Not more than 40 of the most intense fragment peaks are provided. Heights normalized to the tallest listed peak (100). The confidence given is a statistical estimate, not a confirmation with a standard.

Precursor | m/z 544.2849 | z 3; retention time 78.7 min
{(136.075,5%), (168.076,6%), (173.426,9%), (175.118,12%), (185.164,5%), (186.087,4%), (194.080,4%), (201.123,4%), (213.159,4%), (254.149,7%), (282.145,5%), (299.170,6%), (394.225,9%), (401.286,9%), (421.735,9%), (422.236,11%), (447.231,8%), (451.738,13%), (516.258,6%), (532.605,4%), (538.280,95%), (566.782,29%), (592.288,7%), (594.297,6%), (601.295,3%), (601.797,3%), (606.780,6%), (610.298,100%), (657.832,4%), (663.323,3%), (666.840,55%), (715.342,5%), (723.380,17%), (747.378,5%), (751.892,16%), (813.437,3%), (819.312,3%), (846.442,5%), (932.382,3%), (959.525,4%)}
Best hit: QGILSTEDRDDIIR
Assignment confidence: confident
Mods: none | Molecular formula: C67H115N21O26 | Precursor error: +0.4 ppm | Intensity explained: 79% | Source protein: Argininosuccinate lyase (argH, A0AA41FF11) | Position in protein: 47-60 | Protein's organism: Enterocloster citroniae | Measured neutral mass: 1629.833 Da | Residues whose order the peaks leave open: R9-D11
Annotated peaks:
610.30 → y_10(2+)
538.28 → prec-H2O(3+)
666.84 → y_11(2+)
566.78 → y_9(2+)
723.38 → y_12(2+)
751.89 → y_13(2+)
451.74 → y_7(2+)
175.12 → y_1
401.29 → y_3
394.23 → y_6(2+)
516.26 → y_8(2+)
168.08 → b_2-H2O
299.17 → b_3
606.78 → b_11-H2O(2+)
282.15 → b_3-NH3
201.12 → internal LS
657.83 → y_11-H2O(2+)
186.09 → b_2
601.80 → y_10-H2O(2+) isotope
601.30 → y_10-H2O(2+)
663.32 → b_12-H2O(2+)

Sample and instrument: Study of urolithin metabolism by gut Enterocloster species. Cultures of E. asparagiformis, E. citroniae and E. pacaense were treated with urolithin M6 or DMSO vehicle, and untargeted proteomics was used to find proteins induced by the urolithin, leading to a 10-hydroxy urolithin dehydroxylase operon (uxd). Conditions of this sample: material: cell lysate; treatment: vehicle (DMSO); time: 4 h. The proteins were cleaved with trypsin. Mass spectrometer: Orbitrap Fusion.